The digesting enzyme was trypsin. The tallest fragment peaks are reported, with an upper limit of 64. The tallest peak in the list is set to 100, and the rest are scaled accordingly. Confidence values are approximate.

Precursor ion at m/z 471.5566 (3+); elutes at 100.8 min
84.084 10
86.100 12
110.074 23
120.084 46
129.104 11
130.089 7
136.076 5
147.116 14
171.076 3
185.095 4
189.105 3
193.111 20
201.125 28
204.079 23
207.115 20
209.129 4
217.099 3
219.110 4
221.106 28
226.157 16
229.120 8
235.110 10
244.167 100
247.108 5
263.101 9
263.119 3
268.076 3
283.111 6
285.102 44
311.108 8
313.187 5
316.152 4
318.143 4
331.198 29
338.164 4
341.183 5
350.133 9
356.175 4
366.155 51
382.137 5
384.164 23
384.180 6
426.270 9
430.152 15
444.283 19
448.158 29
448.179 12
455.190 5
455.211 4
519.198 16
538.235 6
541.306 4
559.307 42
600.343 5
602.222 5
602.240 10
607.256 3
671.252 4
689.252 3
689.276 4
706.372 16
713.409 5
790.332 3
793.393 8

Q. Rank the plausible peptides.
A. HM[Oxidation]YATSFDLSPK, almost certain

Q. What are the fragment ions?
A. 244.17 [y2], 331.20 [y3], 444.28 [y4], 559.31 [y5], 706.37 [y6], 793.39 [y7], 285.10 [b2], 448.16 [b3], 519.20 [b4], 313.19 [y3-H2O], 426.27 [y4-H2O], 541.31 [y5-H2O], 384.16 [b3-CH4SO], 430.15 [b3-H2O], 602.24 [b5-H2O], 689.28 [b6-H2O], 229.12 [DL internal], 263.10 [FD internal], 316.15 [DLS internal], 350.13 [SFD internal], 110.07 [immonium H], 120.08 [immonium F], 136.08 [immonium Y]